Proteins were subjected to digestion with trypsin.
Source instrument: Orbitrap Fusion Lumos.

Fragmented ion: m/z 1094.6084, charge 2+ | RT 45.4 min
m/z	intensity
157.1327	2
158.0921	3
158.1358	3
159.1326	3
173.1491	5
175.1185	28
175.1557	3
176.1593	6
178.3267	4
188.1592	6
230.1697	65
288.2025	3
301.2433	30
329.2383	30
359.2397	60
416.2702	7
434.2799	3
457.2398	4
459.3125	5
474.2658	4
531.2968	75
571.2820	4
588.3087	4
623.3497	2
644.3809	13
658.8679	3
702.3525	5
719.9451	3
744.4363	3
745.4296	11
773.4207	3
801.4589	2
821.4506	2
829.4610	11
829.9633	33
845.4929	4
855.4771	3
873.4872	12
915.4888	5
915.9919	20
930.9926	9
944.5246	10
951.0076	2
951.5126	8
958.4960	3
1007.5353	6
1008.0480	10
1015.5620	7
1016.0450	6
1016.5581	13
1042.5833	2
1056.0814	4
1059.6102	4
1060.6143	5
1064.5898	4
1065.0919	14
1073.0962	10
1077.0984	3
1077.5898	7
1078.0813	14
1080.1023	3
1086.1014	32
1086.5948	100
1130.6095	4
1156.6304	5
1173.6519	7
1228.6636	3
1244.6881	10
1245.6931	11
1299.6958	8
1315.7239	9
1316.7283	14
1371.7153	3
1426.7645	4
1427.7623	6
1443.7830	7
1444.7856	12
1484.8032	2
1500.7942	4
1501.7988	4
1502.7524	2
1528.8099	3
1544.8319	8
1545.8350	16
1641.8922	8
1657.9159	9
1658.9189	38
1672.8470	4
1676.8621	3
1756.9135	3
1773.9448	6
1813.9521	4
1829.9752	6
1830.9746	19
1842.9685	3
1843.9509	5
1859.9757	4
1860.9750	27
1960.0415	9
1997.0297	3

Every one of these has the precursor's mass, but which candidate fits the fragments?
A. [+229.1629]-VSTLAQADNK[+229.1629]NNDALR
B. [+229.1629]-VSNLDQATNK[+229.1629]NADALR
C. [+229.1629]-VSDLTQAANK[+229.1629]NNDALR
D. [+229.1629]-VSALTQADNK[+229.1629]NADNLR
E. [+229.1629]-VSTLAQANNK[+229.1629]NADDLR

C

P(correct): 99%
Peak annotations:
531.2968	b3
230.1697	whole tag
359.2397	y3
1086.1014	precursor-NH3^2
301.2433	a1
329.2383	b1
175.1185	y1
1316.7283	y10 iso1
644.3809	b4
873.4872	b6
1444.7856	y11 iso1
745.4296	b5
1245.6931	y9 iso1
829.4610	y13^2
1244.6881	y9
944.5246	b7
1315.7239	y10
1657.9159	y13
1544.8319	y12
1443.7830	y11
1173.6519	y8
416.2702	b2
1015.5620	b8
1427.7623	y11-NH3 iso1
1829.9752	b13
702.3525	y6
1060.6143	y7 iso1
915.4888	b13^2
1156.6304	y8-NH3
588.3087	y5
1426.7645	y11-NH3
1859.9757	y15
1059.6102	y7
571.2820	y5-NH3
474.2658	y4
845.4929	a6
457.2398	y4-NH3
855.4771	b6-H2O
288.2025	y2
158.0921	y1-NH3
1042.5833	y7-NH3
951.0076	b14^2